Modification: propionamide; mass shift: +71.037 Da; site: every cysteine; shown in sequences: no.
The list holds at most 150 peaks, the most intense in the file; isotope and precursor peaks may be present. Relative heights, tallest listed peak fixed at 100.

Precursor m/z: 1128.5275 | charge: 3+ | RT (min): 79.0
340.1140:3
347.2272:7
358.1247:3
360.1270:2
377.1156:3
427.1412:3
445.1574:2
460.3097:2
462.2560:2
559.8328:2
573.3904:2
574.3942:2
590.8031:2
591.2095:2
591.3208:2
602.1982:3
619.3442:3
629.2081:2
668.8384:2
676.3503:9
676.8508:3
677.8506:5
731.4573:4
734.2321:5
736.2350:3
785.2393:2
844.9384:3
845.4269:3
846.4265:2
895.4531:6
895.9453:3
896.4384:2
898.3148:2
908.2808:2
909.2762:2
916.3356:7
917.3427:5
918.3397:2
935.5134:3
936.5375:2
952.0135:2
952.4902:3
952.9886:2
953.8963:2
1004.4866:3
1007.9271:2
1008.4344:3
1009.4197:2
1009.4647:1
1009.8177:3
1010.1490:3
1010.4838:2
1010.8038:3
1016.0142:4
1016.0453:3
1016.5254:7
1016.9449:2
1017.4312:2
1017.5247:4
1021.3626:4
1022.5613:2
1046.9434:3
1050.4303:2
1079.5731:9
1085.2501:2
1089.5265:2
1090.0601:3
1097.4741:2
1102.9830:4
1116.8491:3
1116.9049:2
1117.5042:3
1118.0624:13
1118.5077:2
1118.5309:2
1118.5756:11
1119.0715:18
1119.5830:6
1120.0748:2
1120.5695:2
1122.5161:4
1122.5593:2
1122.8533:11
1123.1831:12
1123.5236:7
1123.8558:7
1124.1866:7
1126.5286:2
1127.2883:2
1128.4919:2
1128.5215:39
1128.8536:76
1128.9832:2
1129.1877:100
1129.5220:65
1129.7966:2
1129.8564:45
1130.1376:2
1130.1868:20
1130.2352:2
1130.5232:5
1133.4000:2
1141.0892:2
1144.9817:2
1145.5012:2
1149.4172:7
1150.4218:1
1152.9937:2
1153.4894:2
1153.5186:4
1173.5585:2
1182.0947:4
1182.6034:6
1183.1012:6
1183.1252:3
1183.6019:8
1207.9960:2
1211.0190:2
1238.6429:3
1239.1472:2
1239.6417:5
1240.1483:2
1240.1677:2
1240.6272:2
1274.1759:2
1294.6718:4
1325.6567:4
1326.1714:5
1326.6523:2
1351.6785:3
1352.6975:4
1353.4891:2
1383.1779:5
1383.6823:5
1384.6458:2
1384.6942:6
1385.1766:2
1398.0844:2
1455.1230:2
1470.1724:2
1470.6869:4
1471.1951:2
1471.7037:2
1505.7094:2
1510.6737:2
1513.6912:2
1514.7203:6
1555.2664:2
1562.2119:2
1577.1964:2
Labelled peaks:
347.2272,y3 +ISK
460.3097,y4 +L
573.3904,y5 +L
731.4573,y7 +GT
935.5134,y9 +GM[Oxidation]
1022.5613,y10 +S
1079.5731,y11 +G
590.8031,y12^2+ +T
1294.6718,y14 +GG
1351.6785,y15 +G
676.3503,y15^2+
844.9384,y18^2+ +HSL
895.4531,y19^2+ +T
952.0135,y20^2+ +L
1016.0453,y21^2+ +Q
1118.0624,y23^2+ +GF
1182.0947,y24^2+ +Q
1238.6429,y25^2+ +L
1325.6567,y26^2+ +C
1383.1779,y27^2+ +D
1513.6912,y29^2+ +SC
358.1247,b3 +[Formyl]-EAE
445.1574,b4 +S
734.2321,b6 +CD
908.2808,b7 +C
1021.3626,b8 +L
1149.4172,b9 +Q
1353.4891,b11 +GF
1016.9449,b17^2+
1152.9937,b21^2+
340.1140,b3-H2O
427.1412,b4-H2O
1007.9271,b17-H2O^2+
1008.4344,b17-NH3^2+
1510.6737,b29-NH3^2+
1122.5161,prec-H2O^3+
1122.8533,prec-NH3^3+
1128.5215,prec^3+
676.8508,y15^2+ isotope
909.2762,b7 isotope
1123.1831,prec-NH3^3+ isotope
1123.5236,prec-NH3^3+ 2nd isotope
1123.8558,prec-NH3^3+ 3rd isotope
1128.8536,prec^3+ isotope
1129.1877,prec^3+ 2nd isotope
1129.5220,prec^3+ 3rd isotope
1150.4218,b9 isotope
1153.4894,b21^2+ isotope
1182.6034,y24^2+ isotope
1183.1012,y24^2+ 2nd isotope
1183.6019,y24^2+ 3rd isotope
1239.1472,y25^2+ isotope
1239.6417,y25^2+ 2nd isotope
1240.1483,y25^2+ 3rd isotope
1383.6823,y27^2+ isotope
Possible peptides:
1) [Formyl]-EAESCDCLQGFQLTHSLGGGTGSGM[Oxidation]GTLLISK (confidence 40%)
2) [Formyl]-EAESCDCLQGFQLTHSLGGGTGSGM[Oxidation]GTLLLSK (confidence 40%)
The I/L forms fit the peaks equally well.

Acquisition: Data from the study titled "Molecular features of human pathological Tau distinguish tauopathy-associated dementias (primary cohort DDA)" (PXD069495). Taxonomy: Homo sapiens. Recorded for this sample: material: cerebral cortex; clinical group: chronic traumatic encephalopathy; extract: sarkosyl-insoluble fraction. Proteins were cut into peptides with trypsin. Spectra from timsTOF Pro.